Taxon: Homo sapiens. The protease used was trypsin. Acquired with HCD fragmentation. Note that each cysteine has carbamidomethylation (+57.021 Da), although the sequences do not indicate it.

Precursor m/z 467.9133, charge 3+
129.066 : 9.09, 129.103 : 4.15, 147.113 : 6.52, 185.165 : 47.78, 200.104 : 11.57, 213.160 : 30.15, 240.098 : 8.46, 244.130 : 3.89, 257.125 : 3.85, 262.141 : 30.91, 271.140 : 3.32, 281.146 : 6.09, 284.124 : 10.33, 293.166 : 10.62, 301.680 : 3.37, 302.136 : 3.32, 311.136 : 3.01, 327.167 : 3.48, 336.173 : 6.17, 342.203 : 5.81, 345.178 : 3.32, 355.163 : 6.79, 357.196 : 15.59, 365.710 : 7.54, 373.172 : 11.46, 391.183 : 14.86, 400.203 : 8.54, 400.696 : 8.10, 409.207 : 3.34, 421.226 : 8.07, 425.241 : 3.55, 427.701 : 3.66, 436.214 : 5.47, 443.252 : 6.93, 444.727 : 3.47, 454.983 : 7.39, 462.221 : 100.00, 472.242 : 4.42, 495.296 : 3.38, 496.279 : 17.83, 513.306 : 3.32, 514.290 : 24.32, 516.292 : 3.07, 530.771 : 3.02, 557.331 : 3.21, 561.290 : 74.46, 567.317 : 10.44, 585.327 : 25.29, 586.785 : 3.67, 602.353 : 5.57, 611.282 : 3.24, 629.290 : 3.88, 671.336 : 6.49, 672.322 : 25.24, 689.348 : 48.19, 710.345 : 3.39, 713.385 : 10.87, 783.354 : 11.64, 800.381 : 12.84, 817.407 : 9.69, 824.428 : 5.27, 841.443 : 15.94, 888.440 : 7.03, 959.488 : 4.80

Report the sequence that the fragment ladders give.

The precursor at m/z 467.9133 with charge 3+ has a neutral mass of 1400.718 Da.

The y ladder begins at 19.018 (water plus a proton) and is read from the C-terminus:
y1 147.113: +128.095 = K
y2 262.141: +115.028 = D
y3 391.183: +129.042 = E
y4 462.221: +71.038 = A
y5 561.290: +99.069 = V
y6 689.348: +128.058 = Q
y7 817.407: +128.059 = Q
y8 888.440: +71.033 = A
y9 959.488: +71.048 = A
How far from the last y ion to MH+? 442.24 = residues left unassigned

Series: b; read from: N-terminus; start: a proton (1.007):
b2 213.160: +212.153 = a mass that would fit L/I + V
b3 342.203: +129.043 = maybe E
b4 443.252: +101.049 = T
b5 514.290: +71.038 = A
b6 585.327: +71.037 = A
b7 713.385: +128.058 = Q
b8 841.443: +128.058 = Q

That gives <212.153><129.043>TAAQQVAEDK; these steps do not settle the rest.

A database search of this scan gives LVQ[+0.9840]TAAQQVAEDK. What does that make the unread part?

212.153: LV, 212.152 by calculation
129.043: Q[+0.9840], 129.043 by calculation
Peptide mass: 1400.715 Da (calculated).

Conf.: 0.99
Ions assigned:
- y4, 462.221
- y5, 561.290
- y6, 689.348
- a2, 185.165
- y2, 262.141
- b2, 213.160
- b6, 585.327
- y6-NH3, 672.322
- b5, 514.290
- b5-H2O, 496.279
- b8, 841.443
- y3, 391.183
- y7-NH3, 800.381
- AQ internal, 200.104
- y3-H2O, 373.172
- b7, 713.385
- b6-H2O, 567.317
- Q[+0.9840]TA-H2O internal, 284.124
- y7, 817.407
- y7-H2O^2, 400.203
- y7-NH3^2, 400.696
- y8, 888.440
- b4, 443.252
- y1, 147.113
- y6-H2O, 671.336
- y6-H2O^2, 336.173
- y5^2, 281.146
- b3, 342.203
- y8-NH3^2, 436.214
- y9, 959.488
- y1-H2O, 129.103
- y2-H2O, 244.130
- QQ internal, 257.125
- b4-H2O, 425.241
- y8^2, 444.727
- y7^2, 409.207
- AAQ internal, 271.140
- Q[+0.9840]TA internal, 302.136
- y6^2, 345.178
- a6, 557.331
- y10^2, 530.771